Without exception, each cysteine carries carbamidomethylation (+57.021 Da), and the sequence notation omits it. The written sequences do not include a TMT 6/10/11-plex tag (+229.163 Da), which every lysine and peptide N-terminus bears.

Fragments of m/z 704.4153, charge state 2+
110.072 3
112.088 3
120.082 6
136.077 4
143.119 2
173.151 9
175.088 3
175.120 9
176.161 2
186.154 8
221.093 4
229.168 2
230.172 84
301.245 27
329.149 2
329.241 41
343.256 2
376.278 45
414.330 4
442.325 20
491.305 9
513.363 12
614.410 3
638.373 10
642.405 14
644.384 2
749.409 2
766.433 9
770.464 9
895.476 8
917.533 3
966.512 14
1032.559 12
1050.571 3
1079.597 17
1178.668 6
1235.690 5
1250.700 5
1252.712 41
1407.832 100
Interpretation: VIAEQFDK
P(correct): 99%
Mods: only the fixed ones
Calculated monoisotopic mass: 1406.8175 Da
Intensity explained: 80%
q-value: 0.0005
Measured neutral mass: 1406.816 Da
Order not shown by the fragments: none
Peak annotations:
- 120.082: imm. F
- 230.172: whole tag
- 301.245: a1
- 329.149: AEQ internal
- 329.241: b1
- 376.278: y1
- 414.330: a2
- 442.325: b2
- 491.305: y2
- 513.363: b3
- 614.410: a4
- 638.373: y3
- 642.405: b4
- 749.409: y4-17
- 766.433: y4
- 770.464: b5
- 895.476: y5
- 917.533: b6
- 966.512: y6
- 1032.559: b7
- 1079.597: y7
- 1407.832: p

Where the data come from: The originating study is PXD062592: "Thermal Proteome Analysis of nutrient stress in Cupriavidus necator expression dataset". Taxonomy: Cupriavidus necator H16. Sample conditions: strain: H16; material: cells. Proteolysis was carried out with trypsin. The mass spectrometer was Q Exactive. The peak lists were processed by MaxQuant, which moves fragments of known charge to their 1+ m/z.